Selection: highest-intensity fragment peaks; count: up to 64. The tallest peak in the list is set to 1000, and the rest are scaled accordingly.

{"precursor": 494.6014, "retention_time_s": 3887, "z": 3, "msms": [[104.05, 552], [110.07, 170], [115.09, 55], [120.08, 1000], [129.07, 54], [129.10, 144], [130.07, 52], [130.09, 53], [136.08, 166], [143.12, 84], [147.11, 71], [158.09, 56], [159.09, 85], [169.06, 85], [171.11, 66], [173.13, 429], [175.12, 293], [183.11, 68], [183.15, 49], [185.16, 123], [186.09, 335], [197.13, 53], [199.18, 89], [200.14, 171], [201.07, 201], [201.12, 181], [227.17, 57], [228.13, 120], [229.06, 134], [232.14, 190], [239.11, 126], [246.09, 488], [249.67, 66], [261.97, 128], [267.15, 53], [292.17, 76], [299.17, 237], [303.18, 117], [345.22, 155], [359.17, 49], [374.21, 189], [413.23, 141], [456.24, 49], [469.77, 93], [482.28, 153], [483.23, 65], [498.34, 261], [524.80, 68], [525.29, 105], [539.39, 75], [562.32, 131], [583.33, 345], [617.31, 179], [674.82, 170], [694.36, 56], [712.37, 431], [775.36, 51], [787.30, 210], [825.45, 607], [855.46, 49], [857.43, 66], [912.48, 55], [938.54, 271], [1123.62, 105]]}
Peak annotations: imm M = 104.05 | imm H = 110.07 | int. LG-28 = 143.12 | y1-17 = 158.09 | int. LG = 171.11 | y1 = 175.12 | int. GQ = 186.09 | int. IL-28 = 199.18 | int. NL-28 = 200.14 | int. IL = 227.17 | int. NL = 228.13 | b2-17 = 229.06 | y2 = 232.14 | int. TH = 239.11 | b2 = 246.09 | y5^2 = 292.17 | int. LGQ = 299.17 | y3 = 345.22 | b3 = 359.17 | y7^2 = 413.23 | y8^2 = 469.77 | y4 = 482.28 | y9-18^2 = 524.80 | y9-17^2 = 525.29 | y10^2 = 562.32 | y5 = 583.33 | y6-18 = 694.36 | y6 = 712.37 | y7 = 825.45 | y8 = 938.54 | y10 = 1123.62
Ranked matches:
  MNLGQILETHLGR (99%)
Modified residues: none | Monoisotopic mass: 1480.7820 Da | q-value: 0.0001 | Residues whose order the peaks leave open: M1-N2, G4-Q5

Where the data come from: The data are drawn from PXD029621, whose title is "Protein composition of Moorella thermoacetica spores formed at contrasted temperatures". The origin of the sample is Moorella thermoacetica ATCC 39073. The study asks how sporulation temperature affects the structure and protein composition of Moorella thermoacetica spores. Spores were produced at the optimal (55 °C) or low-limit (45 °C) temperature, and total spore protein extracts were compared by label-free shotgun proteomics on three biological replicates per temperature. Spores lysed by bead beating, proteins given a short SDS-PAGE migration and in-gel trypsin digestion; nanoLC C18 75-min gradient on a Q Exactive Plus, data-dependent HCD, label-free spectral counting. Digested with trypsin. Acquisition: HCD on Exactive Plus.